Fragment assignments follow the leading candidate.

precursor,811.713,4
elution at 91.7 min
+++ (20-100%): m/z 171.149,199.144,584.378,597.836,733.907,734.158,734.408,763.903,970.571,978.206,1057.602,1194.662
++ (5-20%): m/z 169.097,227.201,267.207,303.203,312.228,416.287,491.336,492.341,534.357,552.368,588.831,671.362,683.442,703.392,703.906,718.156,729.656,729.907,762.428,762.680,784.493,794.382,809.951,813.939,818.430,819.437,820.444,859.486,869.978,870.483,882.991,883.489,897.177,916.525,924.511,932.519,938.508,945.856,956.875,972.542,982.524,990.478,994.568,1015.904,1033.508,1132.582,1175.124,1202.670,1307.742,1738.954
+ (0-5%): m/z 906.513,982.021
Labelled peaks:
303.203 y3 +GVK
416.287 y4 +L
584.378 y6 +PA
683.442 y7 +V
784.493 y8 +T
970.571 y9 +W
1057.602 y10 +S
1194.662 y11 +H
597.836 y11^2+
1307.742 y12 +I
703.906 y13^2+ +V
882.991 y17^2+
932.519 y18^2+ +V
945.856 y26^3+
978.206 y27^3+ +P
733.907 y27^4+
1015.904 y28^3+ +L
199.144 b2 +VV
312.228 b3 +L
588.831 y11-H2O^2+
171.149 a2
169.097 internal PA
734.158 y27^4+ iso1
734.408 y27^4+ iso2
883.489 y17^2+ iso1
Leading candidate: VVLPM[Oxidation]NSQIRILVTAADVIHSWTVPALGVK (confidence 99%)
Modified residues: oxidation on M5
Share of listed intensity explained: 63%
Bond coverage: 15 of 29
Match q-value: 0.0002
Measured neutral mass: 3242.823 Da

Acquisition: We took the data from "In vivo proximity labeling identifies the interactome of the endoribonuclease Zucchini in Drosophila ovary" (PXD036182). The analysed material came from Drosophila melanogaster. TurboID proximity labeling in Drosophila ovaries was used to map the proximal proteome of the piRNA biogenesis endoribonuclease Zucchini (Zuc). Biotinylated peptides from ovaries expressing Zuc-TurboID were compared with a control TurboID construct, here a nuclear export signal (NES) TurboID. Conditions of this sample: material: ovary; genotype: transgenic Zucchini-TurboID; treatment: bait: Zucchini-TurboID; extract: streptavidin-enriched biotinylated peptides. Protease: trypsin. The instrument in this experiment was Orbitrap Eclipse; ions were fragmented by HCD.